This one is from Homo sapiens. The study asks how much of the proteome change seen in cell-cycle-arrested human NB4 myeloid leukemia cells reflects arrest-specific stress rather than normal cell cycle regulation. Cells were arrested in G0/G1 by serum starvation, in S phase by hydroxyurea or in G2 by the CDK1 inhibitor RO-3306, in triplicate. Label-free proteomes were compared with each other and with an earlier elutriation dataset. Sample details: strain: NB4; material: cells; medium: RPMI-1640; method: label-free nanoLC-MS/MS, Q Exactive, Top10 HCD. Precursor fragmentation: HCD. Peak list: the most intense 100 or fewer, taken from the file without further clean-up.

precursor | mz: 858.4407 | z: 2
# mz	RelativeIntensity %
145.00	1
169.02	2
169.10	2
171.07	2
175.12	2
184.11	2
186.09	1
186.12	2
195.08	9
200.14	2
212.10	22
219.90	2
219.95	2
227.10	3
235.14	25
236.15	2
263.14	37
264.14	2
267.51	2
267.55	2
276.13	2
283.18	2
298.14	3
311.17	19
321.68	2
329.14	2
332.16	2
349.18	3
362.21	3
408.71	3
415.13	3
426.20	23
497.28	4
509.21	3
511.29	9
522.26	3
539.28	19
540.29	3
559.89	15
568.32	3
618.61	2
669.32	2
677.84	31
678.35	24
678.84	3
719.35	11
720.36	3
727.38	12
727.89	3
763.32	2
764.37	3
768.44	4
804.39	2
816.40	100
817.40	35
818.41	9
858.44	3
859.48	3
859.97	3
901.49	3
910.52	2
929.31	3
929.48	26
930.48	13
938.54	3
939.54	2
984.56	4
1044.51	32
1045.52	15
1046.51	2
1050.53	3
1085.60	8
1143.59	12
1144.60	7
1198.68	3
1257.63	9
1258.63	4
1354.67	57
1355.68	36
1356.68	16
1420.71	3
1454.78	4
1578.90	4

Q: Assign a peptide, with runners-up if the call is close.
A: YVVPNVDLPPLC(+57.02)SSR (very high, 99%)

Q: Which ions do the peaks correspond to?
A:
175.12 → y1
184.11 → int(PN-CO)
212.10 → int(PN)
235.14 → a2
236.15 → a2 13C
263.14 → b2
264.14 → b2 13C
311.17 → int(VPN)
329.14 → int(NVD)
332.16 → y3-NH3
349.18 → y3
362.21 → b3
408.71 → y7²⁺
426.20 → int(PNVD)
509.21 → y4
539.28 → int(PNVDL)
540.29 → int(PNVDL) 13C
669.32 → y12-NH3²⁺
677.84 → y12²⁺
678.35 → y12²⁺ 13C
678.84 → y12²⁺ 13C2
719.35 → y6
720.36 → y6 13C
727.38 → y13²⁺
816.40 → y7
817.40 → y7 13C
818.41 → y7 13C2
858.44 → precursor²⁺
929.48 → y8
930.48 → y8 13C
1044.51 → y9
1045.52 → y9 13C
1143.59 → y10
1144.60 → y10 13C
1257.63 → y11
1258.63 → y11 13C
1354.67 → y12
1355.68 → y12 13C
1356.68 → y12 13C2

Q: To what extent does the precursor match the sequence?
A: The calculated m/z equals 858.4429; accordingly, the error equals -2.6 ppm.

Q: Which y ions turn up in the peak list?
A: y1, y3, y4, y6, y7, y8, y9, y10, y11, y12 and y13.

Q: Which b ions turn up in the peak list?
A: b2 and b3.